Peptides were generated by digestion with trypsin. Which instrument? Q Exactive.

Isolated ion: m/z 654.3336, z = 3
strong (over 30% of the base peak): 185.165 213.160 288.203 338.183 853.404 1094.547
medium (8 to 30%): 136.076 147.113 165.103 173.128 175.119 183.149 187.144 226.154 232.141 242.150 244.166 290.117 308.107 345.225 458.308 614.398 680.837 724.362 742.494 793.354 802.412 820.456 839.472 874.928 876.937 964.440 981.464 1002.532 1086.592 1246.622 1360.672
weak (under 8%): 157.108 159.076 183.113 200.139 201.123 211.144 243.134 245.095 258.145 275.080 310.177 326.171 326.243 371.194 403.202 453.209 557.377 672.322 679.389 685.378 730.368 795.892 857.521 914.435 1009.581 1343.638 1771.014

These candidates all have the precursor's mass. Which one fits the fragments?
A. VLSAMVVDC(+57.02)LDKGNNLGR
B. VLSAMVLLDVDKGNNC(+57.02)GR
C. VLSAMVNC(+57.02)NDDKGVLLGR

The answer is C. Totals of matched b and y ions: 9 for A, 8 for B and 16 for C.

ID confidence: confident, 99%
Explained peaks: 175.12: y1+, 232.14: y2+, 345.23: y3+, 458.31: y4+, 557.38: y5+, 614.40: y6+, 742.49: y7+, 857.52: y8+, 1086.59: y10+, 1246.62: y11+, 1360.67: y12+, 680.84: y12++, 730.37: y13++, 795.89: y14++, 874.93: y16++, 213.16: b2+, 157.11: y1-H2O+, 1343.64: y12-NH3+, 672.32: y12-NH3++, 185.17: a2+, 290.12: internal-SAM, 326.24: internal-VLL, 403.20: internal-LSAM